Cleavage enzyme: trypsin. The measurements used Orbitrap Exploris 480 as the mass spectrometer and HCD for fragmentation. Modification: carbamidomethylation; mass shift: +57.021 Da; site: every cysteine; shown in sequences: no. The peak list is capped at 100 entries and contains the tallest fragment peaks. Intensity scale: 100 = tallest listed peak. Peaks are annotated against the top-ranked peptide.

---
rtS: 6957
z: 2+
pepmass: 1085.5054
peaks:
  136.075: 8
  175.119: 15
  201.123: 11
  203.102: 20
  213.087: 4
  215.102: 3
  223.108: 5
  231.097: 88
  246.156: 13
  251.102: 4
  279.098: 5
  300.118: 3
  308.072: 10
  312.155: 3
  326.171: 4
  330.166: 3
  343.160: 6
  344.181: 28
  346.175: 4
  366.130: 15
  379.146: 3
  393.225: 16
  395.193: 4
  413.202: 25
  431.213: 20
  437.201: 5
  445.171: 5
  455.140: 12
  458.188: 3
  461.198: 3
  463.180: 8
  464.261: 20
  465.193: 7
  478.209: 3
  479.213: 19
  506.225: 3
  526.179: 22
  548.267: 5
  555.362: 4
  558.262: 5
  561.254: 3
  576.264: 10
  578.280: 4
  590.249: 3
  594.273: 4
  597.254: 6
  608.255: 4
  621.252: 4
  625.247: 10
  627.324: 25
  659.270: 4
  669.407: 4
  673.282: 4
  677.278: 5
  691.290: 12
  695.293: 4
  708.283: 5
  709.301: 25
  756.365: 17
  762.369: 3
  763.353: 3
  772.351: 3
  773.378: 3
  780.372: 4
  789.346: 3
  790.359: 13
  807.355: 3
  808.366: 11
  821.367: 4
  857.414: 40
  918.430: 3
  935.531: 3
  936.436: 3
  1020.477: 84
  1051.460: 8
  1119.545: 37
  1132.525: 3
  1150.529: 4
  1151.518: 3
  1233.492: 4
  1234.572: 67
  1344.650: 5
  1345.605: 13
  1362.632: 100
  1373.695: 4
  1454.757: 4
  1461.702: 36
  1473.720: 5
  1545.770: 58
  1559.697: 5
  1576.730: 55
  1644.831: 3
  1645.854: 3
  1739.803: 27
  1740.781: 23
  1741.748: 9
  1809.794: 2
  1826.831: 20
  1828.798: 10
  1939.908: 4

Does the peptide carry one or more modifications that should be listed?
No, there is none to report.

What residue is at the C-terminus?
Arginine (R)

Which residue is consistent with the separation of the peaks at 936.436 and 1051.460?
The spacing comes out at 115.024. That corresponds to aspartate (D), residue mass 115.027.

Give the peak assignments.
175.119 is y1 +R, 246.156 is y2 +A, 393.225 is y3 +F, 464.261 is y4 +A, 627.324 is y5 +Y, 756.365 is y6 +E, 857.414 is y7 +T, 1020.477 is y8 +Y, 1119.545 is y9 +V, 1234.572 is y10 +D, 1362.632 is y11 +Q, 1461.702 is y12 +V, 1576.730 is y13 +D, 1739.803 is y14 +Y, 1826.831 is y15 +S, 1939.908 is y16 +L, 231.097 is b2 +TE, 344.181 is b3 +L, 431.213 is b4 +S, 594.273 is b5 +Y, 709.301 is b6 +D, 808.366 is b7 +V, 936.436 is b8 +Q, 1051.460 is b9 +D, 1150.529 is b10 +V, 1345.605 is y11-NH3, 1559.697 is y13-NH3, 1809.794 is y15-NH3, 213.087 is b2-H2O, 326.171 is b3-H2O, 413.202 is b4-H2O, 576.264 is b5-H2O, 691.290 is b6-H2O, 790.359 is b7-H2O, 918.430 is b8-H2O, 1132.525 is b10-H2O, 203.102 is a2, 780.372 is a7, 201.123 is internal LS, 215.102 is internal DV, 223.108 is internal SY-CO, 251.102 is internal SY, 279.098 is internal YD, 312.155 is internal ELS-H2O, 330.166 is internal ELS, 343.160 is internal DVQ, 366.130 is internal SYD, 458.188 is internal DVQD, 479.213 is internal LSYD, 506.225 is internal YDVQ, 136.075 is imm Y

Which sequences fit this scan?
1. TELSYDVQDVYTEYAFAR (confident, 99%)

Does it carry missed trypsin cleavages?
No site was missed.

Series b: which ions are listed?
b2, b3, b4, b5, b6, b7, b8, b9 and b10.